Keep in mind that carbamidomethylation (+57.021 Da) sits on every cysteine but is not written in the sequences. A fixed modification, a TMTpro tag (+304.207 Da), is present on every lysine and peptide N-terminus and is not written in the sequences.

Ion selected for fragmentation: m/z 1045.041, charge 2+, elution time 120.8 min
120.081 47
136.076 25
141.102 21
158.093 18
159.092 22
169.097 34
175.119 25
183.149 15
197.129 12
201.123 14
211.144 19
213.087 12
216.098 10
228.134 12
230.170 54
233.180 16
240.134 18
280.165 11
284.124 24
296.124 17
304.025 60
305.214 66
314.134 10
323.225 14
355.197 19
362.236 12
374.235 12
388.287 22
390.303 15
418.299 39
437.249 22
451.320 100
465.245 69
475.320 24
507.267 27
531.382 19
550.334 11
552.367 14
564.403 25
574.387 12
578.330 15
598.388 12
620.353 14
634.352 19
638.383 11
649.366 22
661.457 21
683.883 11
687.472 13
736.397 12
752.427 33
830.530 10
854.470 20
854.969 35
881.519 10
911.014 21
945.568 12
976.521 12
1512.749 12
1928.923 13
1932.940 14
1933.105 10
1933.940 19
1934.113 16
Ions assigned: 175.12 [y1]; 507.27 [y5]; 976.52 [y9]; 465.25 [b1]; 578.33 [b2]; 649.37 [b3]; 736.40 [b4]; 158.09 [y1-17]; 437.25 [a1]; 550.33 [a2]; 120.08 [imm(F)]; 305.21 [whole tag]
Rank 1: CLASFTELVQEAFGGR (85%)
Formula: C86[13C]7H146N22[15N]2O28S; Calculated mass: 2088.0635 Da; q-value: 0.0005; Protein: Glycine N-methyltransferase (Gnmt, P13255); Protein's organism: Rattus norvegicus; Residues whose order the peaks leave open: F5-E7, L8-E11, A12-G15

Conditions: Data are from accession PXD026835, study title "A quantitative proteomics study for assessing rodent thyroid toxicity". Origin (species): Rattus norvegicus. The sample: strain: Wistar (RjHan:WI), male; material: liver; fraction: 1. The protease used was trypsin. How were the spectra acquired? On Q Exactive HF, using HCD.